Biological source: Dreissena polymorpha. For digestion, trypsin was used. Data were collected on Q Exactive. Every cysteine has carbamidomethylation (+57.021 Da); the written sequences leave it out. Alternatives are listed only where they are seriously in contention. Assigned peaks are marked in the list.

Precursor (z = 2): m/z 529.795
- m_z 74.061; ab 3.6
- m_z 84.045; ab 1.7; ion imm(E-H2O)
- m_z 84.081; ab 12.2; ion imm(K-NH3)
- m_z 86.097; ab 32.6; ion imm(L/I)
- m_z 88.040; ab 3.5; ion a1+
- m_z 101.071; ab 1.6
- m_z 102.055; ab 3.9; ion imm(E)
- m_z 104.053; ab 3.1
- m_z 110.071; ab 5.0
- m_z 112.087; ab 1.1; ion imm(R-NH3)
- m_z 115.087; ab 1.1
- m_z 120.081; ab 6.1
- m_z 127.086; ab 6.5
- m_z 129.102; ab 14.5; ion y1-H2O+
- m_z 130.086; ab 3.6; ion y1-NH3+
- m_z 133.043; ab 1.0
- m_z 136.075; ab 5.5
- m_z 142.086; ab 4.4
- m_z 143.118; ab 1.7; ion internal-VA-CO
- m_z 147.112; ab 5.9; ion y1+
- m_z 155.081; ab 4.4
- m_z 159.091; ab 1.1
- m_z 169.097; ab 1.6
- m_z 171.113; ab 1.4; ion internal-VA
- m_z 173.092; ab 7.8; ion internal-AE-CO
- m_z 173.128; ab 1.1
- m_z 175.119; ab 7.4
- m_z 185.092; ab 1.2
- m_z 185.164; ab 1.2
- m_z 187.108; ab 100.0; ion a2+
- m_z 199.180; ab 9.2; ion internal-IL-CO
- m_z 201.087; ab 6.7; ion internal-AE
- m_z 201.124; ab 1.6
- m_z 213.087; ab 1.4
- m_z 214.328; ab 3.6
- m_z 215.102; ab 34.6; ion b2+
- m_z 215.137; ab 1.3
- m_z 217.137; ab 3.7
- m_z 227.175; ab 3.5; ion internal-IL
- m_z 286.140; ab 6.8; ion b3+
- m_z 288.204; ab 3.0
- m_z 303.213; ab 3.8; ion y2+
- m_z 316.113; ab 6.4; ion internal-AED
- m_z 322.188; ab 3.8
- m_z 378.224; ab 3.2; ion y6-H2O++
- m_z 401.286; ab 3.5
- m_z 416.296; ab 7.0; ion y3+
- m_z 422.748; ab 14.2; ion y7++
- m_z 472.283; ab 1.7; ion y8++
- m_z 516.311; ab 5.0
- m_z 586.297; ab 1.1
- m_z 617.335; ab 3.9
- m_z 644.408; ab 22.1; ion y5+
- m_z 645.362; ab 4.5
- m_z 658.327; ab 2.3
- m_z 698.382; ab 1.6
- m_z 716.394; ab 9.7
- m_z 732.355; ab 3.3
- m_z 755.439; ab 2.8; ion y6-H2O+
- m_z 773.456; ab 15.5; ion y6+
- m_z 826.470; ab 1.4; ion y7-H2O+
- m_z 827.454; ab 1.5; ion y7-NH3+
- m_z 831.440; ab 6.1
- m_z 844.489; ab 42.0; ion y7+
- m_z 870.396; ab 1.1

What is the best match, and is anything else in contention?
DVAEDILRK
Assignment confidence: 0.99
Other possibilities: none

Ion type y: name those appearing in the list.
y1, y2, y3, y5, y6, y7 and y8.

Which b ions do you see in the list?
b2 and b3.

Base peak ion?
Assignment for m/z 187.108: a2+, i.e. the first 2 residues (DV), charge 1+, minus CO.

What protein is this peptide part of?
Tyrosine-protein kinase (DPMN_064940, A0A9D4CD60), residues 62 to 70; number of other genes with the same peptide: 1.